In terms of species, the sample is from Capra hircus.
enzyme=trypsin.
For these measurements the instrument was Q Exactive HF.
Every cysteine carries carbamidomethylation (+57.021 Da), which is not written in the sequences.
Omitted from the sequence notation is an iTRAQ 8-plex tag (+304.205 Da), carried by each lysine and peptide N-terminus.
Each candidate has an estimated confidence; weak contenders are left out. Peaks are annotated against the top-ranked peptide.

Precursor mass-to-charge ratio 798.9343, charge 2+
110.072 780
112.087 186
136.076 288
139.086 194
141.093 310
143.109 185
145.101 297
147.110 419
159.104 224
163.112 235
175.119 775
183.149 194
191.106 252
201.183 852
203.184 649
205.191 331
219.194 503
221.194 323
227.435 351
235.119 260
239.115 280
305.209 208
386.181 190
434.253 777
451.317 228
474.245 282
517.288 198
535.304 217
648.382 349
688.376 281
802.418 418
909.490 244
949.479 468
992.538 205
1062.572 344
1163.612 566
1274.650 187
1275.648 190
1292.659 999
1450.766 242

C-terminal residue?
Arginine, R.

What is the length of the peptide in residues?
It contains 11 residues.

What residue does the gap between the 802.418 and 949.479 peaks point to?
The observed gap, 147.061, agrees with the residue mass of phenylalanine (F), 147.068.

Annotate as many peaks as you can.
ion	m/z
Imm-R-NH3	112.087
y1	175.119
y3-NH3	386.181
b1	434.253
y4	474.245
b2-H2O	517.288
b2	535.304
b3	648.382
y6	688.376
y7	802.418
b5	909.490
y8	949.479
b6-H2O	992.538
y9	1062.572
y10	1163.612

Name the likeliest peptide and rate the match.
ETLFNTLANNR
Match confidence: confident

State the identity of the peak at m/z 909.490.
The peak at m/z 909.490 belongs to b5, i.e. the first 5 residues (ETLFN), charge 1+.

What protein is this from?
Nuclear pore complex protein Nup214 (A0A8C2NSA9), residues 807 to 817; the same sequence is also encoded elsewhere (other genes: 6).

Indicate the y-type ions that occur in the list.
y1, y4, y6, y7, y8, y9 and y10.